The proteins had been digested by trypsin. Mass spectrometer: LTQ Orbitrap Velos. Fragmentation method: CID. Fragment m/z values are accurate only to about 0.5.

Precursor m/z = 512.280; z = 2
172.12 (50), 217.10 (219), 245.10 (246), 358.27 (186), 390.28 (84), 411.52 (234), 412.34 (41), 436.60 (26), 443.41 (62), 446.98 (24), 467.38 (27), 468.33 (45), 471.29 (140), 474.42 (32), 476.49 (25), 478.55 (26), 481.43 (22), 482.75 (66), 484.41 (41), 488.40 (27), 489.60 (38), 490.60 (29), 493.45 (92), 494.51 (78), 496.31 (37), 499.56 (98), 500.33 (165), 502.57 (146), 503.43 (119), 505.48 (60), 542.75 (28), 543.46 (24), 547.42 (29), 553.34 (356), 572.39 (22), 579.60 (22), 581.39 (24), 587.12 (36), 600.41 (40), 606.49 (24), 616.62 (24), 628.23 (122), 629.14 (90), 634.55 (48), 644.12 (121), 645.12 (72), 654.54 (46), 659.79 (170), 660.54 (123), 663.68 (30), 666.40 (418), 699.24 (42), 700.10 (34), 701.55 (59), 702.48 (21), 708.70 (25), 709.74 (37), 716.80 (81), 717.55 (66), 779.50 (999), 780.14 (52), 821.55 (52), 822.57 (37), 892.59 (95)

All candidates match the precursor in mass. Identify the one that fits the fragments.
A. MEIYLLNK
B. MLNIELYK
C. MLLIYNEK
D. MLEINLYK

C, that is, MLLIYNEK.

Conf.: 99%
Fragment annotation: 390.28 y3 | 553.34 y4 | 666.40 y5 | 779.50 y6 | 892.59 y7 | 245.10 b2 | 358.27 b3 | 471.29 b4 | 634.55 b5 | 217.10 a2 | 443.41 a4